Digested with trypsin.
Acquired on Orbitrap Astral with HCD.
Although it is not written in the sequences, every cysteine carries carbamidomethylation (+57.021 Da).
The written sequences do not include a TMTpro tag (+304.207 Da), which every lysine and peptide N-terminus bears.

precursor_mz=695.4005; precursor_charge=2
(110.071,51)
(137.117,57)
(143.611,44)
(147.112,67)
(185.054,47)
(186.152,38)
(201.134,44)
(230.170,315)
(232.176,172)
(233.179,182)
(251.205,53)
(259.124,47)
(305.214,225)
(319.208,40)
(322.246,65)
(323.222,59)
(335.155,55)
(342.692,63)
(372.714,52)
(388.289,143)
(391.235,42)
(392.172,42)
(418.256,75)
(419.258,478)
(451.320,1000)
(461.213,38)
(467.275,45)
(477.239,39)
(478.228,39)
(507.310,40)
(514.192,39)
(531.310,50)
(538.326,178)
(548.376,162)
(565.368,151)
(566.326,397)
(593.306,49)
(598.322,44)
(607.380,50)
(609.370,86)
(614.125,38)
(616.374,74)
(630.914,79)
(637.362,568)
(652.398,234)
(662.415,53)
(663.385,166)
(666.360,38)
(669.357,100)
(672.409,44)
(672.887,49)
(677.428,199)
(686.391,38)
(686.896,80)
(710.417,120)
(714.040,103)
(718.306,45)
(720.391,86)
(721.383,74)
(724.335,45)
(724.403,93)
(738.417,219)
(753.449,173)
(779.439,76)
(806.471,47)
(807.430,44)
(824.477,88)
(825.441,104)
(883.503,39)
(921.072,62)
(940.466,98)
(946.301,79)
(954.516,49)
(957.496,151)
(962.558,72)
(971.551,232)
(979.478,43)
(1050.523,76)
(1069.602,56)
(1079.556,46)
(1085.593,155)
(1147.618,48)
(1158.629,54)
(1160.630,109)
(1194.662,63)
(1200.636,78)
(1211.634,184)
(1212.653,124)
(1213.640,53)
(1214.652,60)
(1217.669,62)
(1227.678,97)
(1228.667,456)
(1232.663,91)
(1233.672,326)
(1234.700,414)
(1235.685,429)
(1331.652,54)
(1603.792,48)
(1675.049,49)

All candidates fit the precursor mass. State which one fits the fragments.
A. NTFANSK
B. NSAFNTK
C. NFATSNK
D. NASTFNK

NFATSNK, labeled C. Totals of matched b and y ions: 5 for A, 4 for B, 11 for C and 5 for D.

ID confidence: 99%
Labelled peaks: y1 (451.320), b3 (637.362), b1 (419.258), b2 (566.326), y3 (652.398), y6 (971.551), tag ion (305.214), b4 (738.417), a2 (538.326), y4 (753.449), y2 (565.368), a4 (710.417), b5 (825.441), y5 (824.477), b4-18 (720.391), a3 (609.370), parent-17(2+) (686.896), b4-17 (721.383), y6-17 (954.516), y5-18 (806.471), b5-18 (807.430), parent-18(2+) (686.391)